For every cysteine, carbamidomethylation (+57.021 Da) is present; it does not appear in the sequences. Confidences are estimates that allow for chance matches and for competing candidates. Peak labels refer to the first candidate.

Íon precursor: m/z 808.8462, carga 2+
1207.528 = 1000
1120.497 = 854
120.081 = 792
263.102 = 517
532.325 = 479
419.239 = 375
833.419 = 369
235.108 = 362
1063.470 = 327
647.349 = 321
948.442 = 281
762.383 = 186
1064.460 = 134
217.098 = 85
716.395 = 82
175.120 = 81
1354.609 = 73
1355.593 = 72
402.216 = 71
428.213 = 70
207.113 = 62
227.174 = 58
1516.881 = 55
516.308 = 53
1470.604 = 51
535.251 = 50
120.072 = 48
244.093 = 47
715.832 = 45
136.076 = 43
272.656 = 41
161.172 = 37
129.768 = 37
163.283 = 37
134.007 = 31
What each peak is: {"immonium F": 120.081, "y1": 175.120, "a2": 235.108, "b2": 263.102, "y3-NH3": 402.216, "y3": 419.239, "y4": 532.325, "y5": 647.349, "y6": 762.383, "y7": 833.419, "y8": 948.442, "y9": 1063.470, "y10": 1120.497, "y11": 1207.528, "y12": 1354.609}
Sequence: FDFSGN[Deamidated]DADDLPFR (high, 99%)
Mods: deamidation on N6
Chemical formula: C72H97N17O26
Monoisotopic mass: 1615.6791 Da
Precursor error: -0.8 ppm
Intensity explained: 84%
Backbone bonds with an ion: 11 of 13
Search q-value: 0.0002
Precursor neutral mass: 1615.678 Da

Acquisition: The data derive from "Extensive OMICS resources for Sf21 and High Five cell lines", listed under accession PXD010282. Species listed for the study: Spodoptera frugiperda and Trichoplusia ni. Sample details: strain: High Five; material: cells; extract: tryptic peptides, high pH reversed-phase prefractionated; method: MaxQuant Andromeda peak list, HCD FTMS. Enzyme: trypsin. Fragment m/z values are singly charged equivalents where a charge could be assigned, and as recorded otherwise.